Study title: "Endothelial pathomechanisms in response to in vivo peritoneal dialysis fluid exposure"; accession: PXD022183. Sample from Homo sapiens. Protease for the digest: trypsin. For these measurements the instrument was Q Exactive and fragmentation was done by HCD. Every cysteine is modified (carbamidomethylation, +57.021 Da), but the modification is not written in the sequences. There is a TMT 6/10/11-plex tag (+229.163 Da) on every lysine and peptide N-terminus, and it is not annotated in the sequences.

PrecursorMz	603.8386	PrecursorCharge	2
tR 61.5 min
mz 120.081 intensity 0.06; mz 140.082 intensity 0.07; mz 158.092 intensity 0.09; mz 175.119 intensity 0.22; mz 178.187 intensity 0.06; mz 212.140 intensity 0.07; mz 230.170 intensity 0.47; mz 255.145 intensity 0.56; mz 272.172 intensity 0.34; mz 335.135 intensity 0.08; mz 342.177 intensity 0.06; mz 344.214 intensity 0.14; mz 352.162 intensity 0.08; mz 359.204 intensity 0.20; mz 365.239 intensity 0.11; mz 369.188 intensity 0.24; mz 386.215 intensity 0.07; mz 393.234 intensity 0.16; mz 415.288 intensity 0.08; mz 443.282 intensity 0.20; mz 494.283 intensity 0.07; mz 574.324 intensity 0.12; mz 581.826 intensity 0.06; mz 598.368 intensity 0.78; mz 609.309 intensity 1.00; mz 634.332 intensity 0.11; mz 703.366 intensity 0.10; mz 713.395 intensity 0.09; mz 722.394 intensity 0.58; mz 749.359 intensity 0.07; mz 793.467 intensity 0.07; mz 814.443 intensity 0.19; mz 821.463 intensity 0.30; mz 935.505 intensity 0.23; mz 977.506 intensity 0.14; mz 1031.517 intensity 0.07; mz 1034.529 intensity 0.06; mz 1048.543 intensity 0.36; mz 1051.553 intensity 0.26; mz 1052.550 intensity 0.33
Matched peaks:
* 175.119 = y1
* 272.172 = y2
* 386.215 = y3
* 598.368 = y5
* 713.395 = y6
* 814.443 = y7
* 393.234 = b1
* 494.283 = b2
* 609.309 = b3
* 722.394 = b4
* 821.463 = b5
* 935.505 = b6
* 158.092 = y1-NH3
* 255.145 = y2-NH3
* 369.188 = y3-NH3
* 365.239 = a1
* 793.467 = a5
* 230.170 = cleaved tag
Peptide call: YTDLVNPR
Certainty: 99%
Next best: none close
Formula: C51[13C]4H88N13[15N]O16; Calculated monoisotopic mass: 1205.6607 Da; Precursor error: +1.6 ppm; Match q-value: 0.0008; From protein: Nidogen-2 (NID2, Q14112); Species: Homo sapiens; Precursor neutral mass: 1205.663 Da; Termini: one end was not made by the enzyme; Order taken from the database: none